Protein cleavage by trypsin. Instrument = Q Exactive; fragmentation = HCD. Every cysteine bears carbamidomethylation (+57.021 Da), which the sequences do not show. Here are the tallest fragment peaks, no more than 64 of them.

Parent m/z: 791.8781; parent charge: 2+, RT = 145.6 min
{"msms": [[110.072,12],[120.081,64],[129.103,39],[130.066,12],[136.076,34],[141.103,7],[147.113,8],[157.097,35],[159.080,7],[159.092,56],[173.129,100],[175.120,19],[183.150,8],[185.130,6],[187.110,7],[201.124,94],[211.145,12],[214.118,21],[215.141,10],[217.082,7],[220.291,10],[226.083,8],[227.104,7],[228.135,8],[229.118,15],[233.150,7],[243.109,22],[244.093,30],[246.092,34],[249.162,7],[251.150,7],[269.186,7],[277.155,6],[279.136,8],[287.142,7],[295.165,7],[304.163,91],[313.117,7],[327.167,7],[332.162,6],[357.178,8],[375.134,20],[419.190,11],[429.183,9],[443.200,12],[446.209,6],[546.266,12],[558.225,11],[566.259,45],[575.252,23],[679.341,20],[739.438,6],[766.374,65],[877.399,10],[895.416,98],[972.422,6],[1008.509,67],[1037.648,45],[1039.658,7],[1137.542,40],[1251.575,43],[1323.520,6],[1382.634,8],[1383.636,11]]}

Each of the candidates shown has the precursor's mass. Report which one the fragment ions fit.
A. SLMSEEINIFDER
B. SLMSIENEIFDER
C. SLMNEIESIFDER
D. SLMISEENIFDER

Option C. Count the b and y ions that match: 9 for A, 9 for B, 15 for C and 9 for D.

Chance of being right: 0.99
Interpreted peaks: 120.081 is imm(F) | 173.129 is a(2) | 175.120 is y(1) | 201.124 is b(2) | 217.082 is ES internal | 226.083 is NE-H2O internal | 244.093 is NE internal | 246.092 is MN internal | 304.163 is y(2) | 332.162 is b(3) | 357.178 is NEI internal | 375.134 is MNE internal | 419.190 is y(3) | 429.183 is b(4)-NH3 | 446.209 is b(4) | 558.225 is b(5)-NH3 | 566.259 is y(4) | 575.252 is b(5) | 679.341 is y(5) | 766.374 is y(6) | 877.399 is y(7)-H2O | 895.416 is y(7) | 1008.509 is y(8) | 1137.542 is y(9) | 1251.575 is y(10) | 1382.634 is y(11) | 1383.636 is y(11) M+1